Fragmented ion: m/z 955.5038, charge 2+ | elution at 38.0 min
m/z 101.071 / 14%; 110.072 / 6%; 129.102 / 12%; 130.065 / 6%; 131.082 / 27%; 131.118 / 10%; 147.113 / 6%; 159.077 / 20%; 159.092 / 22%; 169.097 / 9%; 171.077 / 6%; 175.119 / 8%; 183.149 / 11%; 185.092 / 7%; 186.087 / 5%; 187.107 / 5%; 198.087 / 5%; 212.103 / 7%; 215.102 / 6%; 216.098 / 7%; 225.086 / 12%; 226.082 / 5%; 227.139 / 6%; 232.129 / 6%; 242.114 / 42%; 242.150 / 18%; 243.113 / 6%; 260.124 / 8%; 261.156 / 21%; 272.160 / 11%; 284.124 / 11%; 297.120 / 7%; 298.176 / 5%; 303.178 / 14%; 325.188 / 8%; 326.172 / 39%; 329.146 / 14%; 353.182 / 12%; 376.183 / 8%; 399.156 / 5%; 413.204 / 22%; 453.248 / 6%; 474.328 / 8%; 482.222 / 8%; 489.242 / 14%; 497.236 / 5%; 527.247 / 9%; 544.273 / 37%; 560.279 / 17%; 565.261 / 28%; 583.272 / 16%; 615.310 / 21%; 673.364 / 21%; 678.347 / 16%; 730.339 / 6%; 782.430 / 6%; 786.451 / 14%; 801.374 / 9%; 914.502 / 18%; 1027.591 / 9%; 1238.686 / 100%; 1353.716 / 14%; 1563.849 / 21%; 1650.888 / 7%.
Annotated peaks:
- 175.12: y1 +R
- 303.18: y2 +Q
- 489.24: y4 +GE
- 560.28: y5 +A
- 673.36: y6 +L
- 786.45: y7 +I
- 914.50: y8 +Q
- 1027.59: y9 +L
- 1238.69: y11 +PN
- 1353.72: y12 +D
- 1563.85: y14 +PL
- 782.43: y14²⁺
- 1650.89: y15 +S
- 159.08: b1 +[Carbamidomethyl]-T
- 260.12: b2 +T
- 242.11: b2-H2O
- 329.15: b3-H2O
- 131.08: a1
- 232.13: a2
- 185.09: int(SP)
- 212.10: int(PN)
- 242.15: int(LQ)
- 298.18: int(SPL)
- 325.19: int(PNL)
- 326.17: int(PLD)
- 413.20: int(SPLD)
- 453.25: int(PNLQ)
- 101.07: imm. Q
Likeliest peptide: [Carbamidomethyl]-TTSPLDPNLQILAGEQR (highly likely, 90%)
PTMs: carbamidomethylation on the N-terminus; Theoretical neutral mass: 1908.9905 Da; Cleavages seen: 13 of 16

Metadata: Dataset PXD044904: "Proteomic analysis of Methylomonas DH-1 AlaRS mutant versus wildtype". The sample derives from Methylomonas sp. For digestion, trypsin was used. Peptides were fragmented with HCD and the spectra were recorded on Q Exactive Plus.